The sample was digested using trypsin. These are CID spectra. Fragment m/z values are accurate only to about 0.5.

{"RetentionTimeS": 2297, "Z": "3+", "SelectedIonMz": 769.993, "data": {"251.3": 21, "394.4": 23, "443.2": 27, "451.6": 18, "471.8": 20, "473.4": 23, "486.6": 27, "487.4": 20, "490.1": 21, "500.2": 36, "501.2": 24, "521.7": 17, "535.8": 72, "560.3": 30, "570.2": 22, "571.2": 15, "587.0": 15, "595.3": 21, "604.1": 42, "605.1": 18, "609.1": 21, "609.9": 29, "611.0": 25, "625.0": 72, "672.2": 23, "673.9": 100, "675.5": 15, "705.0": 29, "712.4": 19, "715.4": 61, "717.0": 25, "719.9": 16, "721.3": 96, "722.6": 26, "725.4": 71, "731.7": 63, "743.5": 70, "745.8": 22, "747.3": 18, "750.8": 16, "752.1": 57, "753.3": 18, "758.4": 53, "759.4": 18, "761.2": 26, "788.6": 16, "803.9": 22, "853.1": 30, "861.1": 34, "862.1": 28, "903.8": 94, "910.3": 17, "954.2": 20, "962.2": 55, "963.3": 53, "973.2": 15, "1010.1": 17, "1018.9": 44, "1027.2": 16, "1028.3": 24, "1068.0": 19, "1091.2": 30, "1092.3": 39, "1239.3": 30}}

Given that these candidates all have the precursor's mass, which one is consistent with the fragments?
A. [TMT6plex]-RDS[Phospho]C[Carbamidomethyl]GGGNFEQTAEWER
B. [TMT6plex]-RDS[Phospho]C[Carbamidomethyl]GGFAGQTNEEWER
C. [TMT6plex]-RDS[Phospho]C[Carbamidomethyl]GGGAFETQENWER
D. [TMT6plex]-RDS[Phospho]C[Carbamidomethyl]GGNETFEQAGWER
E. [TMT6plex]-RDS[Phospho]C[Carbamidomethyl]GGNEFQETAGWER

C
Match counts for b and y ions: 10 for A, 13 for B, 17 for C, 9 for D and 8 for E.

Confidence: 99%
Fragment annotation: b10++ 673.9 | b10-H3PO4++ 625.0 | b8++ 535.8 | y7 962.2 | y4 604.1 | b7++ 500.2 | y6 861.1 | b13++ 853.1 | b9-H3PO4++ 560.3 | y8 1091.2 | b8-H3PO4++ 486.6 | b5++ 443.2 | b13-H3PO4++ 803.9 | b3-H3PO4 570.2 | y3 490.1 | b2++ 251.3 | b9++ 609.1 | b6++ 471.8 | y12++ 712.4 | y4 13C 605.1 | b12++ 788.6 | y4-NH3 587.0